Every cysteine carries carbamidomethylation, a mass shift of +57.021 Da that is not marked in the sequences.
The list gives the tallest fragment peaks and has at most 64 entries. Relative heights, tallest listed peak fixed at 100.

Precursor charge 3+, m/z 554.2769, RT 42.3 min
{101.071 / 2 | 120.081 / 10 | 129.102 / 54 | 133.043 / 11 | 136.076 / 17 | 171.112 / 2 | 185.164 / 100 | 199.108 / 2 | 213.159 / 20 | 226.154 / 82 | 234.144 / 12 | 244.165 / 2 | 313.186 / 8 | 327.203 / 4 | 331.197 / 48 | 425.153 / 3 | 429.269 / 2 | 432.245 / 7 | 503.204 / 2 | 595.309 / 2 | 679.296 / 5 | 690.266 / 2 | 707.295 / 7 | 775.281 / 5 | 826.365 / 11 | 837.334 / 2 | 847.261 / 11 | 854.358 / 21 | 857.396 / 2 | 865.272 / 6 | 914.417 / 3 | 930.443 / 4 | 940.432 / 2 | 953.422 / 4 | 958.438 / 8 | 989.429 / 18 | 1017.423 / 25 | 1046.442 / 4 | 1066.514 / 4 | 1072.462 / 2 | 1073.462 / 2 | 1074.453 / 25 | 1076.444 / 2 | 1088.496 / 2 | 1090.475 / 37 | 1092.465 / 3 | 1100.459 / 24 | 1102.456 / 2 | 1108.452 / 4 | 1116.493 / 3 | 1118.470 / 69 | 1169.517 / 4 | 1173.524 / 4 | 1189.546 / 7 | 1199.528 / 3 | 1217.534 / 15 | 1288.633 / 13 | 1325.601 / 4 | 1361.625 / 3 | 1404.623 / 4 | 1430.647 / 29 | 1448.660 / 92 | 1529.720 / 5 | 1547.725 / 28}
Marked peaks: immonium F 120.081 | immonium C(cam) 133.043 | immonium Y 136.076 | int TP-CO 171.112 | a2 185.164 | int TP 199.108 | b2 213.159 | int PK 226.154 | y2 234.144 | y3-H2O 313.186 | int TPK 327.203 | y3 331.197 | y4 432.245 | int CGER 503.204 | y5 595.309 | b9 1066.514 | y11 1288.633 | y12-H2O 1430.647 | y12 1448.660 | y13-H2O 1529.720 | y13 1547.725
Assignment: LVCGERGFFYTPKS [0.99]
PTMs: only the fixed ones | Molecular formula: C76H113N19O21S | Protein: Insulin-1 (Ins1, P01325) | Taxon: Mus musculus | Observed mass: 1659.809 Da | Order not shown by the fragments: G4-F9, K13-S14

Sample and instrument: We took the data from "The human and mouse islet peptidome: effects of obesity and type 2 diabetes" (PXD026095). Species listed for the study: Homo sapiens and Mus musculus. The peptides were measured without protease digestion. Acquisition instrument: Q Exactive.